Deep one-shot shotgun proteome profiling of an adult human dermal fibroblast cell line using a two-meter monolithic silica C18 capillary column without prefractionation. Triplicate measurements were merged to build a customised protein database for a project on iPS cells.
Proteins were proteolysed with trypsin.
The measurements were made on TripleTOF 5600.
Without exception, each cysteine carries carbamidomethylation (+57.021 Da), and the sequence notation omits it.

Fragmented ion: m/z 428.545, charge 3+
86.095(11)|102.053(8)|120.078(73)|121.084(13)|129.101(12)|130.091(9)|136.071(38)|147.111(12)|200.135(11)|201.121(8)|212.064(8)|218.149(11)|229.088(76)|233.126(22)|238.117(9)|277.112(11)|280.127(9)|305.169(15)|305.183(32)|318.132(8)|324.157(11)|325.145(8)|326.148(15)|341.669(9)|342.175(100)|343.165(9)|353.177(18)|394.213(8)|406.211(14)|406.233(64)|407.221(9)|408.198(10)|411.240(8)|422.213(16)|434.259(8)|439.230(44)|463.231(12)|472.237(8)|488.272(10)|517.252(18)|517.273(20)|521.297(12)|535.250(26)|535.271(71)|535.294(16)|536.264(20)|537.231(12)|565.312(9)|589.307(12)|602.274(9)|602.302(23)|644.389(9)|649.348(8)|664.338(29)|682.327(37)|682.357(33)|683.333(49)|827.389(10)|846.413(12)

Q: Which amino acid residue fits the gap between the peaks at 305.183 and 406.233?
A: The gap comes to 101.050. The residue that fits is threonine (T), residue mass 101.048.

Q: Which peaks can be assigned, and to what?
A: {"342.175": "b3", "535.271": "y5", "406.233": "y4", "439.230": "b4", "305.183": "y3", "664.338": "y6-18", "602.302": "b5", "517.252": "y5-18", "147.111": "y1", "129.101": "y1-18", "537.231": "int PYFE", "86.095": "L/I immonium", "218.149": "y2", "827.389": "y7-18", "341.669": "y6^2+", "201.121": "y2-17", "325.145": "b3-17", "212.064": "b2-17"}

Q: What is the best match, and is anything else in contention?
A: NNIPYFETSAK (99%)

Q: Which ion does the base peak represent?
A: The ion at m/z 342.175 is b3, corresponding to the first 3 residues (NNI), charge 1+.